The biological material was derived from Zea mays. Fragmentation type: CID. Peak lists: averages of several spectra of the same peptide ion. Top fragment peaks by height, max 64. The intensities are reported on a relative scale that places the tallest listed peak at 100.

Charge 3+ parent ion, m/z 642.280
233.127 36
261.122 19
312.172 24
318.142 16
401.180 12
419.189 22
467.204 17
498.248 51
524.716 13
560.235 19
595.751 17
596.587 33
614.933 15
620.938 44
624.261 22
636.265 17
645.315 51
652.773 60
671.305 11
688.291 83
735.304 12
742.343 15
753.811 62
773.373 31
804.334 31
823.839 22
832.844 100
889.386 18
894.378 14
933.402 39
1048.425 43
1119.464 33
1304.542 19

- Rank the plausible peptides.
  M[+15.9949]LGTMAGGAADC[+57.0215]QFWHR (99%)

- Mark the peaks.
  a(2): 233.127
b(2): 261.122
y(2): 312.172
b(3): 318.142
b(4)-H2O: 401.180
b(4): 419.189
y(6)^2: 467.204
y(3): 498.248
y(7)^2: 524.716
y(8)^2: 560.235
y(9)^2: 595.751
p-CH4SO^3: 620.938
y(10)^2: 624.261
p-H2O^3: 636.265
y(4): 645.315
y(11)^2: 652.773
b(8)-CH4SO: 671.305
y(12)^2: 688.291
b(8): 735.304
b(9)-CH4SO: 742.343
y(13)^2: 753.811
y(5): 773.373
y(14)^2: 804.334
y(15)-H2O^2: 823.839
y(15)^2: 832.844
y(16)^2: 889.386
y(6): 933.402
y(7): 1048.425
y(8): 1119.464
y(11): 1304.542

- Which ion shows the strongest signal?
  m/z 832.844 is identified as y(15)^2, representing the last 15 residues (GTMAGGAADCQFWHR), charge 2+.

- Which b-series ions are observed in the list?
  b2, b3, b4 and b8.

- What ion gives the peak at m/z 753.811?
  The peak at m/z 753.811 is assigned to y(13)^2, which represents the last 13 residues (MAGGAADCQFWHR), charge 2+.